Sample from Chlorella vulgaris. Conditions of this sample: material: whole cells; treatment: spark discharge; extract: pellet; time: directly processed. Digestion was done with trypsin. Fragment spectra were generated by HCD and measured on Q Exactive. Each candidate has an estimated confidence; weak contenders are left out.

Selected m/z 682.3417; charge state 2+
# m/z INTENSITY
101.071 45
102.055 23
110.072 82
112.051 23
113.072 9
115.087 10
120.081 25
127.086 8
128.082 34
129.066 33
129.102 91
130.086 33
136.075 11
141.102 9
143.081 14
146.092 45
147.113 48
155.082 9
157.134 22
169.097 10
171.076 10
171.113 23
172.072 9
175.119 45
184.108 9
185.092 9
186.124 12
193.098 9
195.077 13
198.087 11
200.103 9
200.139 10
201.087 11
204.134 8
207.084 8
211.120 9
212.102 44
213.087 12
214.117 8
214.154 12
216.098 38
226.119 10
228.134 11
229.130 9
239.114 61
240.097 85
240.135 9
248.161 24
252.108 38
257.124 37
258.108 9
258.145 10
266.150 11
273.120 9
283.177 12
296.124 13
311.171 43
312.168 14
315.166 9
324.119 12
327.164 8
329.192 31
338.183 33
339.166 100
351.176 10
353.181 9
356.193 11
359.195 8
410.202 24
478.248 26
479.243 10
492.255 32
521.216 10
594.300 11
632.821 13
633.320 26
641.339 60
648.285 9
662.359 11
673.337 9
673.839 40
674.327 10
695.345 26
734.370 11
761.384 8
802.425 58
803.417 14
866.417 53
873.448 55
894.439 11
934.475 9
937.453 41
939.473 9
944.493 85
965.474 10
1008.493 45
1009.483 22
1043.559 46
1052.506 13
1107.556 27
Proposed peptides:
1. QQVAAGM(ox)GIYGPR: firm, 99%
Mods: oxidation on M7; Error: -1.9 ppm; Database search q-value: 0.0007; Organism: Chlorella vulgaris; Observed mass: 1362.669 Da; Residues whose order the peaks leave open: G6-M7, G8-I9, G11-P12
Fragment annotation: a(1) = 101.07 | Imm-Y = 136.08 | y(1) = 175.12 | int(AAG) = 200.10 | a(2) = 229.13 | b(2)-H2O = 239.11 | b(2)-NH3 = 240.10 | b(2) = 257.12 | y(3)-NH3 = 312.17 | y(3) = 329.19 | b(3)-H2O = 338.18 | b(3)-NH3 = 339.17 | b(3) = 356.19 | b(4)-NH3 = 410.20 | y(4) = 492.26 | y(6) = 662.36 | prec-H2O²⁺ = 673.34 | b(8)-CH4SO = 695.35 | y(8) = 866.42 | y(9) = 937.45 | y(10)-CH4SO = 944.49 | y(10) = 1008.49 | y(11)-CH4SO = 1043.56 | y(11) = 1107.56